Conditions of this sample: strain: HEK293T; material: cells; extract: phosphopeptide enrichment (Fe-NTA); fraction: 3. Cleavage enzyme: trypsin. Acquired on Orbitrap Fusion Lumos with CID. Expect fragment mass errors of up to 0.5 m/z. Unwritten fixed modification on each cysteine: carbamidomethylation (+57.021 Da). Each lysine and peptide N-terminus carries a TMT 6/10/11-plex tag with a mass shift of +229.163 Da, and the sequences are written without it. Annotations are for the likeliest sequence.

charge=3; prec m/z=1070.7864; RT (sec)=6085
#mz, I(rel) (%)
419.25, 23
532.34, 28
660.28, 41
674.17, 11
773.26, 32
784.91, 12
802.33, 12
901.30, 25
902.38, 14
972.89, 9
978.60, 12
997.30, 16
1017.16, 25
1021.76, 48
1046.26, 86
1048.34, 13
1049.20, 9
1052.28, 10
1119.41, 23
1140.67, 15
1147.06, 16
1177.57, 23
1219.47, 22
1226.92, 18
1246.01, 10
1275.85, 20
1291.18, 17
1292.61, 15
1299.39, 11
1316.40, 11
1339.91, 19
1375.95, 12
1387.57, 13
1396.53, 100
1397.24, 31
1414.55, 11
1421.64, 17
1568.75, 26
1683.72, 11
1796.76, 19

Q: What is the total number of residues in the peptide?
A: Length: 24 residues.

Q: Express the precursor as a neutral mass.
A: 3209.337 Da; that is (m/z − 1.00728) times 3.

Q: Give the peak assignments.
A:
mz,ion
419.25,y3
532.34,y4
660.28,y5
773.26,y6
1299.39,y10
1414.55,y11
674.17,b4
802.33,b5
901.30,b6
1177.57,b8
1292.61,b9
1421.64,b10
1568.75,b11
784.91,b11^2
1683.72,b12
1796.76,b13
1219.47,b18^2
1275.85,b19^2
1339.91,b20^2
1396.53,b21^2
1316.40,y11-H3PO4
1226.92,b19-H3PO4^2
1291.18,b20-H3PO4^2
1387.57,b21-H2O^2
1017.16,y16^2 or y8
1048.34,b7 or b16-H3PO4^2

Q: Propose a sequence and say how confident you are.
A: LMAEQVM(ox)EDEFDLDS(ph)DDELQIDER [good, 95%]

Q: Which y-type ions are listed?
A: y3, y4, y5, y6, y10 and y11.

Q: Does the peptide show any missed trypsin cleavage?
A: None present.

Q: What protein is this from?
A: Histone lysine demethylase PHF8 (PHF8, Q9UPP1), residues 637 to 660.